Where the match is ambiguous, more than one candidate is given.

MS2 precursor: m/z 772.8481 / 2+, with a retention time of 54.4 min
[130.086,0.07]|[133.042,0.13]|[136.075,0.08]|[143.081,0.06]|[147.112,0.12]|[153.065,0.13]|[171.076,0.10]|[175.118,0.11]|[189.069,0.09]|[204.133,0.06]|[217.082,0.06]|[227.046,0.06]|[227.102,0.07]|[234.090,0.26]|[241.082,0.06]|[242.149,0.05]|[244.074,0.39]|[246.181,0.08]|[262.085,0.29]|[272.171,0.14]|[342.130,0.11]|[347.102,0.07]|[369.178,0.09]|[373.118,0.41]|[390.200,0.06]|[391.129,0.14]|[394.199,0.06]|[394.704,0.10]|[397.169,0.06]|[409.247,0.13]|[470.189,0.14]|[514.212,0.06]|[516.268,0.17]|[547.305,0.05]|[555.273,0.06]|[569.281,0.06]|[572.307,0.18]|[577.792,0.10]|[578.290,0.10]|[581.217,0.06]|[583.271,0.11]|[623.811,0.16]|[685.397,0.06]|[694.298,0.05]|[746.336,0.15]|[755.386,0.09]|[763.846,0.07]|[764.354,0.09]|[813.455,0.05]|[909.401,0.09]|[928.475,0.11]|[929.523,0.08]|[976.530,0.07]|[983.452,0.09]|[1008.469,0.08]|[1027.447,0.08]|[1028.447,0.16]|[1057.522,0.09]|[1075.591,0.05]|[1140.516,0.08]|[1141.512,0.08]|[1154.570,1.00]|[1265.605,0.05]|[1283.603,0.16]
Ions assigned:
y1 +K	147.112
y2 +V	246.181
y3 +Y	409.247
y4 +Y	572.307
y5 +L	685.397
y6 +Q	813.455
y7 +D	928.475
y8 +E	1057.522
y9 +P	1154.570
y9^2	577.792
y10 +E	1283.603
b2 +C[+57.0215]T	262.085
b3 +E	391.129
y1-17	130.086
y4-17	555.273
y9-17^2	569.281
y10-18	1265.605
b2-18	244.074
b3-18	373.118
a1	133.042
a2	234.090
parent-18^2	763.846
internal EP	227.102
internal QL	242.149
internal PED	342.130
internal PEDQ	470.189
internal PEDQL	583.271
internal PEDQLY	746.336
imm Y	136.075
y9^2 iso1	578.290
parent-18^2 iso1	764.354
Peptide candidates:
* C[+57.0215]TEPEDQLYYVK [near certain, 99%]
Theoretical neutral mass: 1543.6865 Da
Error: -3.1 ppm
Matched intensity: 64%
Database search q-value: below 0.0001
Organism: Homo sapiens
Stretches of unproven order: C1-T2

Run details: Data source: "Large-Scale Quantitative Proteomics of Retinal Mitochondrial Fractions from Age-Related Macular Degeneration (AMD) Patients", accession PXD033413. Derived from Homo sapiens. Proteins were proteolysed with trypsin. Acquired on Orbitrap Fusion Lumos.